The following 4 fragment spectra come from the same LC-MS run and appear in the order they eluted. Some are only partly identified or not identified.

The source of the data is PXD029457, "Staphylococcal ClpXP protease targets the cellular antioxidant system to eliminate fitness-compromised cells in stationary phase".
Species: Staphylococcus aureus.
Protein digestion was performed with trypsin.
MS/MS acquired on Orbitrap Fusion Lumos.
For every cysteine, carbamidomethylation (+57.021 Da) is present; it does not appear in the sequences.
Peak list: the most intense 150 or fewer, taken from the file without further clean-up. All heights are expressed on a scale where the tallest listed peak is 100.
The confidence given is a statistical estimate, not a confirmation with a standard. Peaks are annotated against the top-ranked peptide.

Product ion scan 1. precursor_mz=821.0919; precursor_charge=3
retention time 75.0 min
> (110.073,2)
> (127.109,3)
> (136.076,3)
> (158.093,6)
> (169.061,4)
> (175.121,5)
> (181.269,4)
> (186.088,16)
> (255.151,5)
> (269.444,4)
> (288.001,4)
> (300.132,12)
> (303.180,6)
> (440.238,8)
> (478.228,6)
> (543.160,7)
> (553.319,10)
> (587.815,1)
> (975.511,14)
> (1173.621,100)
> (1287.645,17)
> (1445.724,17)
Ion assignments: 110.073 imm H, 136.076 imm Y, 158.093 a2, 169.061 b2-NH3, 175.121 y1, 186.088 b2, 300.132 b3, 440.238 y4, 553.319 y5, 975.511 y9, 1173.621 y11, 1287.645 y12, 1445.724 y14
Putative peptide: GQNVLLEYVSANPTGDLHIGHAR [highly likely]

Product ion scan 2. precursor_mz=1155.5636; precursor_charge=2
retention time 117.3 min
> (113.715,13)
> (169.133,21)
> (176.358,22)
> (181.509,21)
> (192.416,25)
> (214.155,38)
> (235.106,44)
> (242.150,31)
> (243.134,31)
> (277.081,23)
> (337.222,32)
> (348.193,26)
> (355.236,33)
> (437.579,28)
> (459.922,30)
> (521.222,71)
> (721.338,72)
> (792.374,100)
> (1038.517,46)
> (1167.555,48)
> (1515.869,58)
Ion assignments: 214.155 a2, 242.150 b2, 243.134 int. LE, 337.222 b3-H2O, 355.236 b3, 521.222 y5, 721.338 y7, 792.374 y8, 1038.517 y10, 1167.555 y11
Putative peptide: QLLELM[Oxidation]EGNVEFVASLGSDDK [highly likely]

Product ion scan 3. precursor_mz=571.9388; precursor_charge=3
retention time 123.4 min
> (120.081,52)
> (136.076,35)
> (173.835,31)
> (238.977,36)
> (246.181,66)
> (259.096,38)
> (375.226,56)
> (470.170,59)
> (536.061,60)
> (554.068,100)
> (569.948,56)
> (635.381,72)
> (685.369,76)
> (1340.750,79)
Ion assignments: 120.081 imm F, 136.076 imm Y, 246.181 y2, 375.226 y3, 470.170 b4-H2O, 635.381 y5
Putative peptide: EWGDYGIEEFLEVK [about even]

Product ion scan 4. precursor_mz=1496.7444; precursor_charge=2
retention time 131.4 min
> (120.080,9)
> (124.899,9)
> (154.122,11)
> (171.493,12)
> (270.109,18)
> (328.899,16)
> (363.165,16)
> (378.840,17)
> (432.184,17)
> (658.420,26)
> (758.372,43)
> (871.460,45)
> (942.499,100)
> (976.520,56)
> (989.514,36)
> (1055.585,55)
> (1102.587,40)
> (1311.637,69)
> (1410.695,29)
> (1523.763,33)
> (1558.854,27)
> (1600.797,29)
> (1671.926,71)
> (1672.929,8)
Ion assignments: 120.080 imm F, 270.109 b3-H2O, 976.520 y9, 1311.637 y12, 1410.695 y13, 1523.763 y14
Putative peptide: ASEIPESDLADLDILVGYDGGINEAFLR [about even]